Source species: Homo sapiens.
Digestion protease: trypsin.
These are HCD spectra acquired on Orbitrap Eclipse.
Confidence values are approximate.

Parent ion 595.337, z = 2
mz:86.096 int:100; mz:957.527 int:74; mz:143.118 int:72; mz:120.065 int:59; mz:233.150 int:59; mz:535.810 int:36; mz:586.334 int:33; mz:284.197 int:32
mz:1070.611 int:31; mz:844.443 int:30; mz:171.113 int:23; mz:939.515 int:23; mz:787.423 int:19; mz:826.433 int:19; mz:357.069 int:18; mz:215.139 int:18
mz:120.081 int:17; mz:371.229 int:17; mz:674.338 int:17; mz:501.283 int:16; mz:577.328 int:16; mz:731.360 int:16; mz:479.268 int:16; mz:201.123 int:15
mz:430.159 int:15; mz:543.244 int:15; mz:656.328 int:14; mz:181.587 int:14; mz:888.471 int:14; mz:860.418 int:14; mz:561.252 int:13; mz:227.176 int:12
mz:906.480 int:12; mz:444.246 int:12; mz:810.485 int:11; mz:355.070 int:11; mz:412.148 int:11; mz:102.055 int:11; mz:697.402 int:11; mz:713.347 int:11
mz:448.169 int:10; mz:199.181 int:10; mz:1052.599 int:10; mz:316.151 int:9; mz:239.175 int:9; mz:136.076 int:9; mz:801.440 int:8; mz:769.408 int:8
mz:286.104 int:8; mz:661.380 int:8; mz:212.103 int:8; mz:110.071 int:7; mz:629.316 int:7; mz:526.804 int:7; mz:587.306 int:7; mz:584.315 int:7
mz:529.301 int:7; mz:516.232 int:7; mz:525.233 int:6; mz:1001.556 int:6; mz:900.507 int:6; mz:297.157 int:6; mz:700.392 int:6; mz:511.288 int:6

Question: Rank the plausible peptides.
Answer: {"GILSGTSDLLLT": 0.99}

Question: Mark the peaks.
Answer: 120.065: y1; 233.150: y2; 661.380: y6; 906.480: y9; 171.113: b2; 284.197: b3; 371.229: b4; 529.301: b6; 731.360: b8; 844.443: b9; 957.527: b10; 1070.611: b11; 102.055: y1-H2O; 215.139: y2-H2O; 801.440: y8-H2O; 888.471: y9-H2O; 1001.556: y10-H2O; 511.288: b6-H2O; 713.347: b8-H2O; 826.433: b9-H2O; 939.515: b10-H2O; 1052.599: b11-H2O; 143.118: a2; 586.334: parent-H2O++; 199.181: IL-CO internal; 201.123: LS internal; 227.176: IL internal; 316.151: SDL internal; 86.096: imm(L/I)

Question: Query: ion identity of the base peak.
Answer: Identity of m/z 86.096: imm(L/I) - the immonium ion of leucine or isoleucine.